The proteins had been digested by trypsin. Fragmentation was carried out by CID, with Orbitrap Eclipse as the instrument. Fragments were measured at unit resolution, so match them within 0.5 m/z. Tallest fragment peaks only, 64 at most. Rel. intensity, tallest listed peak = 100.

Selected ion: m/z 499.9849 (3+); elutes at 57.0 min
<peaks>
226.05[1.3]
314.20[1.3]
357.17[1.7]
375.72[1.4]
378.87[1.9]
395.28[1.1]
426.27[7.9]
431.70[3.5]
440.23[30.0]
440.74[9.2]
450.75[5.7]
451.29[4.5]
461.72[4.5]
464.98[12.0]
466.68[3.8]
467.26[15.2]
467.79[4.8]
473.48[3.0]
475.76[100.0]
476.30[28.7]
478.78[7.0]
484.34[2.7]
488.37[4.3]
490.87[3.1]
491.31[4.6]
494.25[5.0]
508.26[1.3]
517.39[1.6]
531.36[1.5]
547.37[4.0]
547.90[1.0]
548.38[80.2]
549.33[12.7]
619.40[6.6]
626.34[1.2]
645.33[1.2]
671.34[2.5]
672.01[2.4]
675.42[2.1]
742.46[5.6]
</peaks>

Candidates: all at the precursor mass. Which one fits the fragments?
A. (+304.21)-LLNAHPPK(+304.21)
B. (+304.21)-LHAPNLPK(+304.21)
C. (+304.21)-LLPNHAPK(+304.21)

C. The b and y ion matches total 7 for A, 5 for B and 10 for C.

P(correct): 99%
Assignments:
440.23,b5(2+)
451.29,y1
467.26,b6-NH3(2+) or b6-H2O(2+)
475.76,b6(2+)
484.34,y6(2+)
548.38,y2
549.33,y2+i
619.40,y3
742.46,b4